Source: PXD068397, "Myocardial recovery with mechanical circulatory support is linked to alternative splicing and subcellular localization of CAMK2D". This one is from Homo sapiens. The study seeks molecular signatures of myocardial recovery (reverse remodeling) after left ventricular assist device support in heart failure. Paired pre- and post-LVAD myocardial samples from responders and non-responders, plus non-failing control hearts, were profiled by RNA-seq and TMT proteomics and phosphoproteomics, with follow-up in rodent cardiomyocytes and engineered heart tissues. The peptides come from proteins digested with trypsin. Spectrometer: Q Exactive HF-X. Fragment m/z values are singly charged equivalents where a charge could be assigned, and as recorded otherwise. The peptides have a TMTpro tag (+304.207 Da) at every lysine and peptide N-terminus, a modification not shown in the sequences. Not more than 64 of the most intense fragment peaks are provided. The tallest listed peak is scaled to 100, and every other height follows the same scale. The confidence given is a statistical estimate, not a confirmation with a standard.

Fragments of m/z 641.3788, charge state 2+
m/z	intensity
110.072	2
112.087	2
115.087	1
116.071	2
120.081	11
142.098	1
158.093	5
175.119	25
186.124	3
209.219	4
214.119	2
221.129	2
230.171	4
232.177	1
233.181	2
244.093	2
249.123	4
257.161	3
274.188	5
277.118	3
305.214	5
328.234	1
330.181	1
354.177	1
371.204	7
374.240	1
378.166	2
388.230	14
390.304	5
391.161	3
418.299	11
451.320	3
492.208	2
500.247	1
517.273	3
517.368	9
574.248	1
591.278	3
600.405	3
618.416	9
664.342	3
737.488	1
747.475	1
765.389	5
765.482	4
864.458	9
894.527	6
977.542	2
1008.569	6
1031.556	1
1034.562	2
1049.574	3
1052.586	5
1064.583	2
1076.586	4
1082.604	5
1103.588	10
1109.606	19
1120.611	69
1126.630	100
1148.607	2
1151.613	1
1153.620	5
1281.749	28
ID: LVTFENVR
Conf.: 99%
Modified residues: only the fixed ones; Calculated mass: 1280.7413 Da; Matched intensity: 40%; Protein match: Protein transport protein Sec31A (SEC31A, O94979); Order taken from the database: none
Fragment ions:
- R-NH3 immonium, 112.09
- F immonium, 120.08
- y1-NH3+, 158.09
- y1+, 175.12
- y2-NH3+, 257.16
- y2+, 274.19
- intact tag, 305.21
- y3-NH3+, 371.20
- internal TFE, 378.17
- y3+, 388.23
- a1+, 390.30
- internal FEN, 391.16
- b1+, 418.30
- internal TFEN, 492.21
- y4-NH3+, 500.25
- y4+, 517.27
- b2+, 517.37
- b3-H2O+, 600.41
- b3+, 618.42
- y5+, 664.34
- a4+, 737.49
- b4-H2O+, 747.48
- y6+, 765.39
- b4+, 765.48
- y7+, 864.46
- b5+, 894.53
- b6+, 1008.57
- parent+, 1281.75